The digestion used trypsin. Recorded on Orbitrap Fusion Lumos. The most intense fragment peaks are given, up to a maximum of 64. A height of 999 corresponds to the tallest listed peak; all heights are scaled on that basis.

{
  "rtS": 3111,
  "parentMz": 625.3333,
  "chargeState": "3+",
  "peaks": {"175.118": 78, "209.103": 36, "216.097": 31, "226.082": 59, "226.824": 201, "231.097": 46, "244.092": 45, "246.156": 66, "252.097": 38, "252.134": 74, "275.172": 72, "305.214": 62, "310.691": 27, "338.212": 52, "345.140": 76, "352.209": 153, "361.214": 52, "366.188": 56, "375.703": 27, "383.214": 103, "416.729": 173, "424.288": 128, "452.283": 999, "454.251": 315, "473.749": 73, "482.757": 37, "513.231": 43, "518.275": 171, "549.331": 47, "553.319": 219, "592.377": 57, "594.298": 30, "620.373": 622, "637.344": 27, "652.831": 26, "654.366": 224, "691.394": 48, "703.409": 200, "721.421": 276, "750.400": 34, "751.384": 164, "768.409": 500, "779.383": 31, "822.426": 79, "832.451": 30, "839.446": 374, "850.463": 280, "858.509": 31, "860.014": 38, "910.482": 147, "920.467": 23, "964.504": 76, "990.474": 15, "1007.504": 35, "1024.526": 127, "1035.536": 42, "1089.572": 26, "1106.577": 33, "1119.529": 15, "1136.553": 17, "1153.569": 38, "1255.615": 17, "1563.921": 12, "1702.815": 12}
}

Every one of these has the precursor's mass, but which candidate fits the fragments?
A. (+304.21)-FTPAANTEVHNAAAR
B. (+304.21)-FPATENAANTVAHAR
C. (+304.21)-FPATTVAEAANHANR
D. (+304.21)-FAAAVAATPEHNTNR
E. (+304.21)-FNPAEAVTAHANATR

(+304.21)-FPATENAANTVAHAR, candidate B. Number of matched b and y ions: 5 for A, 19 for B, 6 for C, 2 for D and 2 for E.

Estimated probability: 0.99
Explained peaks: {"452.28": "b1", "620.37": "b3", "768.41": "y7", "839.45": "y8", "454.25": "y4", "850.46": "b5", "721.42": "b4", "654.37": "y6", "553.32": "y5", "703.41": "b4-H2O", "751.38": "y7-NH3", "910.48": "y9", "424.29": "a1", "1024.53": "y10", "383.21": "y3", "822.43": "y8-NH3", "175.12": "y1", "345.14": "TEN internal", "964.50": "b6", "246.16": "y2", "305.21": "cleaved tag", "226.08": "EN-H2O internal", "592.38": "a3", "366.19": "y3-NH3", "549.33": "b2", "231.10": "TE internal", "244.09": "EN internal", "513.23": "PATEN internal", "1035.54": "b7", "1153.57": "y11", "209.10": "AH internal", "1007.50": "y10-NH3", "750.40": "y7-H2O", "1106.58": "b8", "216.10": "NT internal", "832.45": "b5-H2O", "375.70": "y7-H2O(2+)", "637.34": "y6-NH3"}